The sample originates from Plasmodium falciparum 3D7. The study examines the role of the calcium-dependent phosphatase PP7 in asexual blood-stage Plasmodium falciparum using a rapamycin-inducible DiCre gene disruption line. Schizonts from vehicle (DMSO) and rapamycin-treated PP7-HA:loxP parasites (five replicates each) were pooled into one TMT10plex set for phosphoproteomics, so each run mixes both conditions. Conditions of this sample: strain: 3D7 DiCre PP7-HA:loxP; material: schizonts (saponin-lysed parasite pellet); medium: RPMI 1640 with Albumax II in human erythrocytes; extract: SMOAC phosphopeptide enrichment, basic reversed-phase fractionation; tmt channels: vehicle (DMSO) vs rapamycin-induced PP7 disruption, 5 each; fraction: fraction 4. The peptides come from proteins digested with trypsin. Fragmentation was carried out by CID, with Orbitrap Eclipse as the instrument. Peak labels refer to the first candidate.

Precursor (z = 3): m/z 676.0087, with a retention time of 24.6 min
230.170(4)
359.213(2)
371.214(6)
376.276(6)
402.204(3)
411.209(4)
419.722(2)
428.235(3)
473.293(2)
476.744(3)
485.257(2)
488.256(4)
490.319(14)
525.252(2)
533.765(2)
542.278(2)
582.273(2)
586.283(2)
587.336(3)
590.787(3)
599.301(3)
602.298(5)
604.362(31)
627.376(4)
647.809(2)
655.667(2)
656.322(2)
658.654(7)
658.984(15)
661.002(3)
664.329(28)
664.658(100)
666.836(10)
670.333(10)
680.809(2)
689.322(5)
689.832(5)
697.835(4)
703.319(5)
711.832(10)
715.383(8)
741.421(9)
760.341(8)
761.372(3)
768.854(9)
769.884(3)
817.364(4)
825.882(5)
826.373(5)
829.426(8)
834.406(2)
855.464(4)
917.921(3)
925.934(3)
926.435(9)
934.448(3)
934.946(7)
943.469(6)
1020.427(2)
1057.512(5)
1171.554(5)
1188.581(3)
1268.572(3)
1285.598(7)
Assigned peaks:
376.276 → y1 +K(+229.16)
490.319 → y2 +N
604.362 → y3 +N
741.421 → y4 +H
371.214 → y4++
855.464 → y5 +N
428.235 → y5++
485.257 → y6++ +N
542.278 → y7++ +N
599.301 → y8++ +N
656.322 → y9++ +N
769.884 → y11++ +NI
834.406 → y12++ +E
359.213 → b1 +(+229.16)-E
488.256 → b2 +E
602.298 → b3 +N
715.383 → b4 +I
829.426 → b5 +N
943.469 → b6 +N
1057.512 → b7 +N
1171.554 → b8 +N
1285.598 → b9 +N
711.832 → b10++ +H
768.854 → b11++ +N
825.882 → b12++ +N
473.293 → y2-NH3
587.336 → y3-NH3
419.722 → y5-NH3++
476.744 → y6-NH3++
533.765 → y7-NH3++
590.787 → y8-NH3++
647.809 → y9-NH3++
761.372 → y11-NH3++
926.435 → b6-NH3
1268.572 → b9-NH3
703.319 → b10-NH3++
760.341 → b11-NH3++
817.364 → b12-NH3++
670.333 → precursor-NH3+++
230.170 → intact tag
Candidate peptides:
  (+229.16)-EENINNNNNHNNK(+229.16) (confident, 99%)
Modified residues: a TMT 6/10/11-plex tag on the N-terminus and a TMT 6/10/11-plex tag on K13; Molecular formula: C76[13C]8H134N26[15N]2O30; Theoretical neutral mass: 2025.0030 Da; Precursor error: +0.6 ppm; Protein match: Translocon component PTEX150 (PF3D7_1436300, Q8ILA1); Location: 496-508; Taxon: Plasmodium falciparum; Precursor neutral mass: 2025.004 Da; Cleavage: one end was not made by the enzyme